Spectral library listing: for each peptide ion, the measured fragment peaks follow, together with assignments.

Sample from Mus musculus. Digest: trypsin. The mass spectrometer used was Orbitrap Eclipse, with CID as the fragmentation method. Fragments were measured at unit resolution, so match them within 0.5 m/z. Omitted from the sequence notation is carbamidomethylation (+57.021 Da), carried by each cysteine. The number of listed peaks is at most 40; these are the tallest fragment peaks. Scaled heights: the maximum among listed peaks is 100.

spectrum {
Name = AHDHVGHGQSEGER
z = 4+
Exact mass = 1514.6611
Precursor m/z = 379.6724
n            mz           RA [%]       Annotation
1            231.14       7
2            284.03       7
3            289.16       12           y5 2+
4            304.48       16
5            313.72       16
6            331.93       8
7            333.12       5
8            336.90       8
9            343.16       6
10           343.71       6
11           344.05       10
12           347.03       6
13           352.63       7
14           357.49       6
15           359.75       8
16           360.31       6
17           361.08       54           y3
18           361.89       100
19           362.30       15
20           366.41       14
21           366.85       5
22           368.01       7
23           370.32       22
24           370.78       83
25           371.19       29
26           371.58       6
27           372.25       8
28           373.09       6
29           373.49       10
30           374.06       12
31           375.22       14           precursor-H2O 4+
32           406.13       5            b8 2+
33           430.76       9
34           436.85       6
35           461.13       7            b4
36           470.24       16
37           504.75       11           b10-H2O 2+
38           513.70       13           b10 2+
39           528.28       6            y10 2+
40           577.37       6            y5
}
Probability correct: 99%